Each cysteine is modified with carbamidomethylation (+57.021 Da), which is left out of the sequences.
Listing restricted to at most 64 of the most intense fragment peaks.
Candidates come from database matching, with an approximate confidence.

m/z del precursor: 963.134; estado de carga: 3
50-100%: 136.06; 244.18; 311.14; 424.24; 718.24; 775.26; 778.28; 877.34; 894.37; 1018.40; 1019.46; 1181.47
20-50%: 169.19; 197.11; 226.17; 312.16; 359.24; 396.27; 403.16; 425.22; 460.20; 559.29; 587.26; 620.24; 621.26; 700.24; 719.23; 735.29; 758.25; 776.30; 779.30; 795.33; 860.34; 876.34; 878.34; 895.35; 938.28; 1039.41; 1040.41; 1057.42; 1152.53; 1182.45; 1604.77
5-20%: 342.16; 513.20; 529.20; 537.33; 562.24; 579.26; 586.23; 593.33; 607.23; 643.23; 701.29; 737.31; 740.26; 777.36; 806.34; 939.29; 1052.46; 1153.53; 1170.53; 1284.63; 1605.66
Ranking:
  QQYGFNGVYLLPVNLYGPEDNFDPK 90%
Modified residues: none | Chemical formula: C135H191N31O40 | Bond coverage: 12 of 24 | Protein match: GDP-L-fucose synthase (fcl, Q118X7) | Protein positions: 157-181 | Neutral mass: 2886.380 Da | Order not fixed by the main ion series: Q1-G7, P12-V13, N14-L15, G17-E19, N21-F22, P24-K25
Fragment matches: {"y2 +PK": 244.18, "y3 +D": 359.24, "y5 +NF": 620.24, "y6 +D": 735.29, "y9 +GPE": 1018.40, "y10 +Y": 1181.47, "y14": 1604.77, "b7": 795.33, "b8 +V": 894.37, "b9 +Y": 1057.42, "b9^2+": 529.20, "b10 +L": 1170.53, "b13^2+ +LPV": 740.26, "y2-18": 226.17, "y3-17": 342.16, "y6-17": 718.24, "b3-17": 403.16, "b5-17": 607.23, "b7-17": 778.28, "b8-18": 876.34, "b8-17": 877.34, "b9-18": 1039.41, "b9-17": 1040.41, "b10-18": 1152.53, "immonium Y": 136.06, "y6-17 iso1": 719.23, "b7-17 iso1": 779.30, "b8-17 iso1": 878.34, "b8 iso1": 895.35, "y9 iso1": 1019.46, "y10 iso1": 1182.45, "y14 iso1": 1605.66}

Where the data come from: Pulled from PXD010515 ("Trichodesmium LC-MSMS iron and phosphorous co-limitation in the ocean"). Origin (species): Trichodesmium erythraeum IMS101. Digestion was done with trypsin. Which instrument? Orbitrap Fusion. Fragment m/z values are accurate only to about 0.5.